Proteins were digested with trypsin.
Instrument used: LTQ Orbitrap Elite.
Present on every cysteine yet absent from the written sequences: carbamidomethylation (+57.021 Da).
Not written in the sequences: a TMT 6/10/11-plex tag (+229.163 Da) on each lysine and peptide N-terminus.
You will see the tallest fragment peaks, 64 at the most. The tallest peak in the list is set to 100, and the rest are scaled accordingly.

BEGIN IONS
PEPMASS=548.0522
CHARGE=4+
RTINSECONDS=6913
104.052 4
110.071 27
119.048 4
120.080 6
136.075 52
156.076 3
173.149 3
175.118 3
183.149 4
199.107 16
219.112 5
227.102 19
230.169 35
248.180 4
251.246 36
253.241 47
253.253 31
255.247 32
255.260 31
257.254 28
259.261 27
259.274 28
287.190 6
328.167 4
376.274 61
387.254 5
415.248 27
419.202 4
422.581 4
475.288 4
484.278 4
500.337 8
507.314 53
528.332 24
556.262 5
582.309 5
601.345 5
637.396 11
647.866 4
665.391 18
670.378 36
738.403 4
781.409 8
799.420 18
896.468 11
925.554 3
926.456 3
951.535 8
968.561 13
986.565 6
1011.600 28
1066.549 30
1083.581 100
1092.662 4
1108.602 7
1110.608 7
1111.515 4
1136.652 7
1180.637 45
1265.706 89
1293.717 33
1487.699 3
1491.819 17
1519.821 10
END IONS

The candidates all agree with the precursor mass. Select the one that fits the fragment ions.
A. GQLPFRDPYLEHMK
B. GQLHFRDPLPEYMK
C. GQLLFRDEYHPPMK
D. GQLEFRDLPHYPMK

B

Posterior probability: 0.99
What each peak is: 376.27 -> y(1), 507.31 -> y(2), 670.38 -> y(3), 799.42 -> y(4), 896.47 -> y(5), 287.19 -> b(1), 415.25 -> b(2), 528.33 -> b(3), 665.39 -> b(4), 968.56 -> b(6), 1083.58 -> b(7), 1180.64 -> b(8), 1293.72 -> b(9), 1519.82 -> b(11), 781.41 -> y(4)-H2O, 951.54 -> b(6)-NH3, 1066.55 -> b(7)-NH3, 582.31 -> b(8)-NH3 2+, 387.25 -> a(2), 500.34 -> a(3), 637.40 -> a(4), 1491.82 -> a(11), 199.11 -> int PE-CO, 227.10 -> int PE, 419.20 -> int FRD, 556.26 -> int HFRD, 104.05 -> immonium M, 110.07 -> immonium H, 120.08 -> immonium F, 136.08 -> immonium Y, 230.17 -> intact tag